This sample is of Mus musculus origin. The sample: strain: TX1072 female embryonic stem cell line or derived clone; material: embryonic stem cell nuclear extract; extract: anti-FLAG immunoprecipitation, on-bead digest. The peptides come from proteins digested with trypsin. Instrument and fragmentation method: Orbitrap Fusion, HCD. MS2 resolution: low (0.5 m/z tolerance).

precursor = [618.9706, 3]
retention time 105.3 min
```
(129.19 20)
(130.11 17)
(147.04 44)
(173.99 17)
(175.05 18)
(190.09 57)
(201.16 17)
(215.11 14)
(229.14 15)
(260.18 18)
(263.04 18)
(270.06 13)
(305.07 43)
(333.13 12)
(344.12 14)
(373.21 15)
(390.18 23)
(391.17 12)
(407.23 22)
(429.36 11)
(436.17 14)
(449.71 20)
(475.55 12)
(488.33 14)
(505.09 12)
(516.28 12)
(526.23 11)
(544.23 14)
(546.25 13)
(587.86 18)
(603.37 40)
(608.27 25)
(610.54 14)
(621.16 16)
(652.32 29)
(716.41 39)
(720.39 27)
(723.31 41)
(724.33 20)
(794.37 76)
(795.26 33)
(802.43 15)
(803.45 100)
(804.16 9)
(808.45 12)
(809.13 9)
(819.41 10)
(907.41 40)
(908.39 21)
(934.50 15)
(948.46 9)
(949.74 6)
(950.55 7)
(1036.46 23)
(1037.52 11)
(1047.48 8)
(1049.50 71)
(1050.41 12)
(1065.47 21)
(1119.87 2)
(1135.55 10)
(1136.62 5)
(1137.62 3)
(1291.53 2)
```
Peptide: SSLEFGVVELADSMGWK (firm)
Modified residues: none | Molecular formula: C83H127N19O27S | Backbone bonds with an ion: 11 of 16 | Neutral mass: 1853.890 Da | Stretches of unproven order: L3-F5, S13-M14, W16-K17
Peak assignments:
147.04 → y1 or a2
175.05 → b2
260.18 → a3
270.06 → b3-H2O
333.13 → y2
373.21 → y3-NH3
390.18 → y3
546.25 → b5-H2O
608.27 → y5
621.16 → b6
723.31 → y6
724.33 → y6 M+1
794.37 → y7
795.26 → y7 M+1
819.41 → b8
907.41 → y8
908.39 → y8 M+1
948.46 → b9
1036.46 → y9
1037.52 → y9 M+1
1135.55 → y10
1136.62 → y10 M+1
1291.53 → y12